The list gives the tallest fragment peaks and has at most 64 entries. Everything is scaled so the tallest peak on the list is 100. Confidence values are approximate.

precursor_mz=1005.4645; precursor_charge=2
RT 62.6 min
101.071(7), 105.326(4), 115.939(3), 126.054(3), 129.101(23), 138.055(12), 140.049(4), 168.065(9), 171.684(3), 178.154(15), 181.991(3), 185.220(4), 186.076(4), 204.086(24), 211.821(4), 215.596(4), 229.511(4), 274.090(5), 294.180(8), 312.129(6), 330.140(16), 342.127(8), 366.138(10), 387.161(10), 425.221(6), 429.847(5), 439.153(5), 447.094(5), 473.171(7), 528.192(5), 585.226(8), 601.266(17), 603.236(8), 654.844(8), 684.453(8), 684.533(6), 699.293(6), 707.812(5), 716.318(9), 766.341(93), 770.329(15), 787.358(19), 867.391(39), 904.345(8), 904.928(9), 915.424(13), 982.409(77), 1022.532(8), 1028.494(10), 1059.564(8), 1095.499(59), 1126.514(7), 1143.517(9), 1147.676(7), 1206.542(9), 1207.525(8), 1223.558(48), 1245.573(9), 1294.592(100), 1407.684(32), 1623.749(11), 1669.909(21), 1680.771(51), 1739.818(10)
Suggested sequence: NSQGSELAQIDTPEDMKF - very strong, 99%
Modifications: none | Formula: C84H132N22O33S | Backbone bonds with an ion: 12 of 17 | From protein: C-type lectin domain family 2 member A (LOC100847268, G3N0Y6) | Location: 90-107
Labelled peaks: 1294.592 y11 | 766.341 y6 | 982.409 y8 | 1095.499 y9 | 1680.771 y15 | 1223.558 y10 | 867.391 y7 | 1407.684 y12 | 787.358 b8 | 601.266 internal-PEDMK | 330.140 b3 | 770.329 b8-NH3 | 915.424 b9 | 1623.749 y14 | 1028.494 b10 | 387.161 b4 | 904.928 y16++ | 1143.517 b11 | 1206.542 y10-NH3 | 716.318 b7 | 294.180 y2 | 342.127 internal-PED | 603.236 b6 | 585.226 b6-H2O | 473.171 internal-PEDM | 101.071 immonium Q | 312.129 b3-H2O | 699.293 b7-NH3 | 425.221 y3

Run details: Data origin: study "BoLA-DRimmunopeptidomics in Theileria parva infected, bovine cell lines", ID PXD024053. The sample analysed here came from Bos taurus. No protease step here; the peptides were measured undigested.